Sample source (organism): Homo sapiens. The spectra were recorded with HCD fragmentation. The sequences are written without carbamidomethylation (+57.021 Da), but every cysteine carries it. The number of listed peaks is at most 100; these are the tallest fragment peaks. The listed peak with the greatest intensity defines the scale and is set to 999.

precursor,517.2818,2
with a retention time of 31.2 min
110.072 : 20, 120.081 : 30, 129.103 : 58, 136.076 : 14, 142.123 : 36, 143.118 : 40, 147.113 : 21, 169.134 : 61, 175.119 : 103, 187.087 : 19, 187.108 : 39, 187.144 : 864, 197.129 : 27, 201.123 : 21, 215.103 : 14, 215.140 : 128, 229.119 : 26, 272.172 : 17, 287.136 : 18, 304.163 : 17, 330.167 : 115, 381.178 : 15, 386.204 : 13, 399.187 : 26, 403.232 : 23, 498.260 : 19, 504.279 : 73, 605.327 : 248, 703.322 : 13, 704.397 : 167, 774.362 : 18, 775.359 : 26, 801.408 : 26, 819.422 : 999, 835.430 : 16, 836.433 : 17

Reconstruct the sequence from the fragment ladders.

With m/z 517.2818 and charge 2+, the precursor has a neutral mass of 1032.549 Da.

y series, C-terminal end first, starting from the mass of water plus a proton (19.018):
y1 175.119: +156.101 = R
y2 304.163: +129.044 = E
y3 403.232: +99.069 = V
y4 504.279: +101.047 = T
y5 605.327: +101.048 = T
y6 704.397: +99.070 = V
y7 819.422: +115.025 = D
Last y ion to whole peptide (MH+): 214.13 = a gap that may be L/I + T (this step gives no order)

Series: b; read from: N-terminus; start: a proton (1.007):
b2 215.140: +214.133 = a gap that may be L/I + T (this step gives no order)
b3 330.167: +115.027 = D

Combined: (214.133 Da)DVTTVER. These steps give only the mass of each gap.

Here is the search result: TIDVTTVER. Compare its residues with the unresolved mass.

TI weighs 214.132, for the gap of 214.133.
Its calculated mass is 1032.545 Da, and the precursor gives 1032.549.

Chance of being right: 99%
Interpreted peaks:
mz,ion
175.119,y1
187.108,int DV-CO
187.144,a2
197.129,b2-H2O
201.123,int VT
215.103,int DV
215.140,b2
229.119,int ID
287.136,y2-NH3
304.163,y2
330.167,b3
386.204,y3-NH3
403.232,y3
504.279,y4
605.327,y5
704.397,y6
801.408,y7-H2O
819.422,y7